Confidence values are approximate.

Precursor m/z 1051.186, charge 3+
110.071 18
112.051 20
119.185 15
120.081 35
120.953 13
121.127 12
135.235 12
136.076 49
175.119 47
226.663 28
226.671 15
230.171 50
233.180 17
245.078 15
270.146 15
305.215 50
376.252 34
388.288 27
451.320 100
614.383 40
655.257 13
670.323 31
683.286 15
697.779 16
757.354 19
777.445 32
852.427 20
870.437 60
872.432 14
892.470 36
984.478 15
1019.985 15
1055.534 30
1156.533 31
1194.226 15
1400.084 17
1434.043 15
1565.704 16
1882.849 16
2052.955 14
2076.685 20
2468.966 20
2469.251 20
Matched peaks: 136.076 immonium Y, 245.078 int. DE, 305.215 cleaved tag, 376.252 b1, 451.320 y1, 614.383 y2, 670.323 b3, 757.354 b4, 777.445 y3, 852.427 b5-H2O, 870.437 b5, 892.470 y4, 984.478 b6, 1055.534 y5, 1156.533 b8, 1565.704 b13-CH4SO
Potential peptides:
1. (+304.21)-AM(+15.99)M(+15.99)SINGDEDSAAALGLLYDYYK(+304.21) (confidence 0.99)
Chemical formula: C126[13C]14H217N27[15N]4O46S2; Theoretical neutral mass: 3150.5387 Da; Cleavages seen: 11 of 22; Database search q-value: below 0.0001; Measured neutral mass: 3150.536 Da

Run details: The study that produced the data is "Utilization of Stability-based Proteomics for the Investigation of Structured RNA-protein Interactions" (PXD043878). Sampled organism(s): Homo sapiens. LNCaP nuclear lysates treated with RNA ligands; SPROX, TPP or triple helix pulldown; iFASP digestion, TMT 16-plex labelling, offline C18 cleanup; LC-MS/MS on Orbitrap Exploris 480. Peptides were produced with trypsin as the protease. MS2 spectra: HCD, acquired on Orbitrap Exploris 480.